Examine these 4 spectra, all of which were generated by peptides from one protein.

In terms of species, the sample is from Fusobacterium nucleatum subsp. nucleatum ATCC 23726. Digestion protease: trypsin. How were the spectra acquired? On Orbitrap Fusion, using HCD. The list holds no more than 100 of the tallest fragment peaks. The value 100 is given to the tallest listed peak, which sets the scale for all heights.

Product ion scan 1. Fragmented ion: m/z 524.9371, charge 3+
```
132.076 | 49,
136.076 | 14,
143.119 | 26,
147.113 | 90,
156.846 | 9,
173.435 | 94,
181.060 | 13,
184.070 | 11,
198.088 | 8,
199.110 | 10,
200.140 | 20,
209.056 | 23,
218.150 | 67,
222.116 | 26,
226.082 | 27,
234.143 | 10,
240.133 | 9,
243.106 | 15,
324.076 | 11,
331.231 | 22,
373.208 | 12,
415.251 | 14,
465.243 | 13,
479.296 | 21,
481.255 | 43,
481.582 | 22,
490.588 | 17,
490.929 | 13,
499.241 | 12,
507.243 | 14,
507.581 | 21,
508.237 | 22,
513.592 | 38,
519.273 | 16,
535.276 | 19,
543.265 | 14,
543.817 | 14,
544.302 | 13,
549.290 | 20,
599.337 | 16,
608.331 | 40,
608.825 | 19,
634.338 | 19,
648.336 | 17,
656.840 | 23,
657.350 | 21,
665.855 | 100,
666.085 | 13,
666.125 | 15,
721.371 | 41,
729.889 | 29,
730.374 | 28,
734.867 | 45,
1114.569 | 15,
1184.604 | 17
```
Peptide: NQDEEKRNEVIAK, 99%
Ions assigned:
147.11 y1
218.15 y2
331.23 y3
415.25 y7^2+
479.30 y8^2+
543.82 y9^2+
608.33 y10^2+
665.86 y11^2+
729.89 y12^2+
243.11 b2
200.14 y2-H2O
599.34 y10-H2O^2+
656.84 y11-H2O^2+
657.35 y11-NH3^2+
721.37 y12-NH3^2+
226.08 b2-NH3

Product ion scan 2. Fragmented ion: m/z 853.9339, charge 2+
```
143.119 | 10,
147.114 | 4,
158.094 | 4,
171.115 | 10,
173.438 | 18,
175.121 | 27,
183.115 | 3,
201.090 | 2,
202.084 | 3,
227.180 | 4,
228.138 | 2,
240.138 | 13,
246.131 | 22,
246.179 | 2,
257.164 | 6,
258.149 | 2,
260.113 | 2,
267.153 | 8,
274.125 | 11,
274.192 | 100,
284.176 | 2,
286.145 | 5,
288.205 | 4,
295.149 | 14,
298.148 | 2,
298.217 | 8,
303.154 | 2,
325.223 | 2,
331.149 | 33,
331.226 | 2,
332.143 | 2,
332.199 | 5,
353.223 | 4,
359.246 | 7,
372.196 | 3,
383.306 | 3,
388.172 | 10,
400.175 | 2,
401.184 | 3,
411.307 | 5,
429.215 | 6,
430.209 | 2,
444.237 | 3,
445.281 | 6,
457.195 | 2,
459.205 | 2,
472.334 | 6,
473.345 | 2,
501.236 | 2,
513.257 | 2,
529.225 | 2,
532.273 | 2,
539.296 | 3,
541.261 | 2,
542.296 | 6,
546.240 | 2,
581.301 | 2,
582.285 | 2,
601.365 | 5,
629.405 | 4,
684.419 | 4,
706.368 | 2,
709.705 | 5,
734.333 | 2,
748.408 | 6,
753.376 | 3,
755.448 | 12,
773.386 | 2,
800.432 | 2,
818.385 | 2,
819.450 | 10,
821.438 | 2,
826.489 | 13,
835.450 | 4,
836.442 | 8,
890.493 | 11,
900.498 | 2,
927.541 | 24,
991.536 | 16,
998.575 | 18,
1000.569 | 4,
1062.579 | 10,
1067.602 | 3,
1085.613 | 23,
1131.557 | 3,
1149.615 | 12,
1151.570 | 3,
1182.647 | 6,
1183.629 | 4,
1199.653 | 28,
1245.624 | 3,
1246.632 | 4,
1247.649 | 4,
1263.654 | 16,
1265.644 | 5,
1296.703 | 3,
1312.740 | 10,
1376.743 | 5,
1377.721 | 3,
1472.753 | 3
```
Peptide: AVC(+57.02)LNSATAAM(+15.99)ELALR, 99%
Ions assigned:
175.12 y1
288.21 y2
359.25 y3
472.33 y4
601.37 y5
748.41 y6
819.45 y7
890.49 y8
991.54 y9
1062.58 y10
1149.62 y11
1263.65 y12
1376.74 y13
171.12 b2
331.15 b3
444.24 b4
158.09 y1-NH3
755.45 y7-CH4SO
826.49 y8-CH4SO
927.54 y9-CH4SO
998.58 y10-CH4SO
1085.61 y11-CH4SO
1199.65 y12-CH4SO
1245.62 y12-H2O
1246.63 y12-NH3
1312.74 y13-CH4SO
541.26 b5-NH3
143.12 a2
303.15 a3
298.22 int. LAL
388.17 int. C(+57.02)LN

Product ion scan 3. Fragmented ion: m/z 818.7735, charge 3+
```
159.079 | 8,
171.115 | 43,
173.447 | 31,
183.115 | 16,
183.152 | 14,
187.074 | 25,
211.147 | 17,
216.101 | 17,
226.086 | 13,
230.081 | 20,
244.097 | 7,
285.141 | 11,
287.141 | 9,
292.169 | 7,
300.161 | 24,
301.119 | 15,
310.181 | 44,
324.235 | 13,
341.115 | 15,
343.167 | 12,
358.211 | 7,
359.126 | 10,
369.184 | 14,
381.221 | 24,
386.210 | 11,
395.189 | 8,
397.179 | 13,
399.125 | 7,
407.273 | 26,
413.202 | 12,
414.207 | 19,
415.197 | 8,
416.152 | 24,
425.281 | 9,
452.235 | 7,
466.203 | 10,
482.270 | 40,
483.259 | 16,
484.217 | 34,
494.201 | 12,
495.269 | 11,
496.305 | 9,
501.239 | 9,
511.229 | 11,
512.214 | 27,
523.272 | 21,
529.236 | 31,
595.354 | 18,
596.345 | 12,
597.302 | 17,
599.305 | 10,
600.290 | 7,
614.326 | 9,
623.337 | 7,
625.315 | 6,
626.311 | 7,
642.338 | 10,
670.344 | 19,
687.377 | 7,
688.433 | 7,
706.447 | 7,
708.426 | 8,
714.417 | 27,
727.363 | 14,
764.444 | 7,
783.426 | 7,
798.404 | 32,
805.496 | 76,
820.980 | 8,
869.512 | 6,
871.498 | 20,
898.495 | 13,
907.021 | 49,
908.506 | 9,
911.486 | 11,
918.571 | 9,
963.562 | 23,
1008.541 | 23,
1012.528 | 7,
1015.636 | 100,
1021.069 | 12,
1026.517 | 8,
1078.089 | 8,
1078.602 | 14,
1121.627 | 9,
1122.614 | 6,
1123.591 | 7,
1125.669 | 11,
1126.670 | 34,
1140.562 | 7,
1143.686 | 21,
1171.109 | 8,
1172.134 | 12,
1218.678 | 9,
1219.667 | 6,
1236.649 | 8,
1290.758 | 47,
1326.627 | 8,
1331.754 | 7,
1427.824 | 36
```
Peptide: LGENDIATNVHFQPLPLLTAYK, 99%
Ions assigned:
310.18 y2
381.22 y3
482.27 y4
595.35 y5
708.43 y6
805.50 y7
918.57 y8
1015.64 y9
1143.69 y10
1290.76 y11
1427.82 y12
714.42 y12^2+
820.98 y14^2+
871.50 y15^2+
907.02 y16^2+
963.56 y17^2+
1021.07 y18^2+
1078.09 y19^2+
1171.11 y21^2+
171.12 b2
300.16 b3
414.21 b4
529.24 b5
292.17 y2-H2O
1125.67 y10-H2O
1126.67 y10-NH3
898.50 y16-NH3^2+
397.18 b4-NH3
511.23 b5-H2O
512.21 b5-NH3
386.21 a4
501.24 a5
159.08 int. GE-CO
183.15 int. PL-CO
187.07 int. GE
211.15 int. PL
216.10 int. TN
226.09 int. EN-H2O
230.08 int. ND
244.10 int. EN
285.14 int. HF
287.14 int. ATN
301.12 int. GEN
324.24 int. LPL
341.12 int. END-H2O
343.17 int. NDI
359.13 int. END
413.20 int. HFQ
425.28 int. PLLT
452.24 int. TNVH

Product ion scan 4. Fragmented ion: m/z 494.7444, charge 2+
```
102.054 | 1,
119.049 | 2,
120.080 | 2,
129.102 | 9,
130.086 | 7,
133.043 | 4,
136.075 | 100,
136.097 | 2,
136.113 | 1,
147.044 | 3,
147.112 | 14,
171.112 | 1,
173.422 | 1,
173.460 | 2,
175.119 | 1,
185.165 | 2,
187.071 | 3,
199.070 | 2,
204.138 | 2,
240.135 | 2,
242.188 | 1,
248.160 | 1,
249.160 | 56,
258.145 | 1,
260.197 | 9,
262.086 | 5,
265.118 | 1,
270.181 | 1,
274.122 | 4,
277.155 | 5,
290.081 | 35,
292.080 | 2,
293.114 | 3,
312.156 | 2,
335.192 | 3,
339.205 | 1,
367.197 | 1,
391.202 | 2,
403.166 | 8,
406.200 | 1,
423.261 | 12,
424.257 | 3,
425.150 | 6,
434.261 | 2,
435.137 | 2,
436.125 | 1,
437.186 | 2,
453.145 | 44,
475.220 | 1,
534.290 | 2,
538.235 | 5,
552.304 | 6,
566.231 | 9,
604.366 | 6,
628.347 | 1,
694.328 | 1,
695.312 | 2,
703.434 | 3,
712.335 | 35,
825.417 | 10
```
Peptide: YIC(+57.02)EYIK, 99%
Ions assigned:
147.11 y1
260.20 y2
423.26 y3
552.30 y4
712.34 y5
825.42 y6
277.16 b2
437.19 b3
566.23 b4
129.10 y1-H2O
130.09 y1-NH3
242.19 y2-H2O
534.29 y4-H2O
694.33 y5-H2O
695.31 y5-NH3
249.16 a2
538.24 a4
262.09 int. C(+57.02)E-CO
265.12 int. EY-CO
274.12 int. IC(+57.02)
290.08 int. C(+57.02)E
293.11 int. EY
403.17 int. IC(+57.02)E
406.20 int. EYI
435.14 int. C(+57.02)EY-H2O
453.15 int. C(+57.02)EY
102.05 immonium E
133.04 immonium C(cam)
136.08 immonium Y

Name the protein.
DegT/DnrJ/EryC1/StrS aminotransferase family protein (HMPREF0397_1958, D5RFH3).

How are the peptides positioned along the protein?
AVCLNSATAAMELALR (58-73), NQDEEKRNEVIAK (331-343), LGENDIATNVHFQPLPLLTAYK (344-365), YICEYIK (400-406).

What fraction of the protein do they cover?
58/409 residues (14%).